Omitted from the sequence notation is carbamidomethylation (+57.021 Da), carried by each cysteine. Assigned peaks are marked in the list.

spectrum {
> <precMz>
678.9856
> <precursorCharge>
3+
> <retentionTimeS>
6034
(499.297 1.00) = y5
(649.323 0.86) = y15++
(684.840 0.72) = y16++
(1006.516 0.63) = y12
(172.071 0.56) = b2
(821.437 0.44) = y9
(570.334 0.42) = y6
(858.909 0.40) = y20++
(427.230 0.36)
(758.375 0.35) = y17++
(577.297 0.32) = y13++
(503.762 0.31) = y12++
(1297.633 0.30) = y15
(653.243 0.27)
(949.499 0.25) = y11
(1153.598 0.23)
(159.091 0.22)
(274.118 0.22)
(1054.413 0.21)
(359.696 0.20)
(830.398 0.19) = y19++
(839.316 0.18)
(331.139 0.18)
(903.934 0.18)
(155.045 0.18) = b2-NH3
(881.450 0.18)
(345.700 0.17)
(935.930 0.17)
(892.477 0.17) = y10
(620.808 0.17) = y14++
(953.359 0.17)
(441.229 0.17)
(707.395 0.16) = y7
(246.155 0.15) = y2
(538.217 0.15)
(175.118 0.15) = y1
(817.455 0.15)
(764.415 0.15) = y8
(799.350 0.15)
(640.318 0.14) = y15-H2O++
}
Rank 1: GNFGGSFAGSFGGAGGHAPGVAR
Posterior probability: 99%
Formula: C89H127N29O27
Calculated mass: 2033.9456 Da
Precursor error: -5.2 ppm
Share of listed intensity explained: 69%
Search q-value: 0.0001
From protein: Heterogeneous nuclear ribonucleoprotein M (HNRNPM, P52272)
Location: 628-650
Organism: Homo sapiens
Neutral mass: 2033.935 Da
Stretches of unproven order: G1-N2, G5-S6, P19-V21

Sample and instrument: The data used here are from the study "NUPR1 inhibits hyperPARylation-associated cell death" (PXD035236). The biological source of the sample is Homo sapiens. The sample: strain: MiaPaCa-2; material: cell lysate immunoprecipitate; genotype: GFP-NUPR1 overexpression; treatment: control (complete DMEM); time: 24 h; extract: anti-GFP immunoprecipitation (GFP-Trap). Enzyme used for proteolysis: trypsin. Acquisition: HCD on Q Exactive Plus.